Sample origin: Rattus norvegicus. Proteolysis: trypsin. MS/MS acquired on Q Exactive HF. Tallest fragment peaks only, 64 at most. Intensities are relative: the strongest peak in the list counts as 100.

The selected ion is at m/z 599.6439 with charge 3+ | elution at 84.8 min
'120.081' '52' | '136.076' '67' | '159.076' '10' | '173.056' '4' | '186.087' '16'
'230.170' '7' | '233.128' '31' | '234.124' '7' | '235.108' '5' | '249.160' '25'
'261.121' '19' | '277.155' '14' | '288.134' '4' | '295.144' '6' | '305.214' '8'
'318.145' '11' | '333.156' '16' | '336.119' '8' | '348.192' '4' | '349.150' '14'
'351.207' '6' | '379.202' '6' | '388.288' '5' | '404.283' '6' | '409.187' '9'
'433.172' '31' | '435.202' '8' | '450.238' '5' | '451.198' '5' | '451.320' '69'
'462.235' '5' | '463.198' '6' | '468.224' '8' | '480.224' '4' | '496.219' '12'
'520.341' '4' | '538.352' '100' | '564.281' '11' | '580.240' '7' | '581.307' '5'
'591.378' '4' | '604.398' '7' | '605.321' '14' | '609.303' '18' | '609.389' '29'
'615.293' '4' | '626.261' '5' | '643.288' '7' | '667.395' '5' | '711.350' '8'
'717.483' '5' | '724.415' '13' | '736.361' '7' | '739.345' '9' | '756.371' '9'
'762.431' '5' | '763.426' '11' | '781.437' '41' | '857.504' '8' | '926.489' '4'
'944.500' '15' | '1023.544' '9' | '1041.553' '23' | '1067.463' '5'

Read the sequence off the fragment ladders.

Precursor at m/z 599.6439 and 3+, hence neutral mass 1795.910 Da.

y-ion ladder, read starting at the C-terminus, from H2O plus a proton (19.018):
y1 451.320: +432.302 = K(+304.21)
y2 538.352: +87.032 = S
y3 609.389: +71.037 = A
y4 724.415: +115.026 = D
y5 781.437: +57.022 = G
y6 944.500: +163.063 = Y
y7 1041.553: +97.053 = P
Intact peptide (MH+) less the final y ion: 755.36 = an unread stretch

Here is the b series, read from the N-terminus and starting from a proton (1.007):
b2 277.155: +276.148 = a gap consistent with L/I + Y
b3 348.192: +71.037 = A
b4 462.235: +114.043 = N
b5 609.303: +147.068 = F
b6 756.371: +147.068 = F

Combined: (276.148 Da)ANFFPYGDASK[+304.2071]. These steps give only the mass of each gap.

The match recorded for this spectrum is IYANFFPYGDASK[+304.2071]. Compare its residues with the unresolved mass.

276.148 = IY (calculated 276.147)
The whole peptide comes to 1795.911 Da, against 1795.910 measured.

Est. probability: 0.99
Assignments: 538.352 (y2); 451.320 (y1); 136.076 (Imm-Y); 120.081 (Imm-F); 781.437 (y5); 433.172 (PYGD internal); 233.128 (PY-CO internal); 609.389 (y3); 249.160 (a2); 1041.553 (y7); 261.121 (PY internal); 609.303 (b5); 333.156 (ANF internal); 186.087 (AN internal); 944.500 (y6); 277.155 (b2); 349.150 (YAN internal); 724.415 (y4); 496.219 (YANF internal); 763.426 (y5-H2O); 318.145 (PYG internal); 159.076 (AS internal); 409.187 (NFF internal); 756.371 (b6); 1023.544 (y7-H2O); 739.345 (b6-NH3); 305.214 (whole tag); 336.119 (YGD internal); 295.144 (FF internal); 581.307 (a5); 462.235 (b4); 235.108 (YA internal); 591.378 (y3-H2O); 926.489 (y6-H2O); 173.056 (GD internal); 480.224 (ANFF internal); 348.192 (b3); 520.341 (y2-H2O)